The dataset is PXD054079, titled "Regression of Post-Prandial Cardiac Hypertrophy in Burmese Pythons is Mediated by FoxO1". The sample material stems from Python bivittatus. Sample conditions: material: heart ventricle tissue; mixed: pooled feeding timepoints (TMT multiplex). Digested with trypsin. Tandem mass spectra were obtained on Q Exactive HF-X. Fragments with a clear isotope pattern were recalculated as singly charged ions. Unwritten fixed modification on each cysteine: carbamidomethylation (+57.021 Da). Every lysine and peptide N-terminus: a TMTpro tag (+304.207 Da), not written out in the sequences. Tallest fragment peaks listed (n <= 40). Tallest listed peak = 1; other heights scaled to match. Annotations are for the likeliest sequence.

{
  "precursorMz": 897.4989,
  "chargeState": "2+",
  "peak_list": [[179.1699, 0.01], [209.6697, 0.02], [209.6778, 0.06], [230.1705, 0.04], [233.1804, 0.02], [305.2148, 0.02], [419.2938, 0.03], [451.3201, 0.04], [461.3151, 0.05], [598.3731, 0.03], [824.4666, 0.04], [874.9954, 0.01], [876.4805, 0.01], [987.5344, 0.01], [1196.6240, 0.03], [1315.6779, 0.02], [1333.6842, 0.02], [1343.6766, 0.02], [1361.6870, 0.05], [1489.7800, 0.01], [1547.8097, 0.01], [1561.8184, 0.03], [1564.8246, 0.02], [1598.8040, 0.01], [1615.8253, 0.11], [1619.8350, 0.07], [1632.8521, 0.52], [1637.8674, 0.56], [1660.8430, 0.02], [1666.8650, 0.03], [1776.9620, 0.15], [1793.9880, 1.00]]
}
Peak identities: intact tag 305.2148, y1 451.3201, b1 461.3151, b2 598.3731, b4 824.4666, b5 987.5344, y7 1196.6240, y8-H2O 1315.6779, y8 1333.6842, b8 1343.6766, precursor 1793.9880
Top candidate: RHPEYNNQK
Match confidence: highly likely, 90%
Modified residues: only the fixed ones
Elemental formula: C66[13C]14H126N20[15N]4O22
Precursor error: +0.2 ppm
Source protein: Complement factor B-like (LOC103064663, A0A9F2WJ19)
Location: 78-86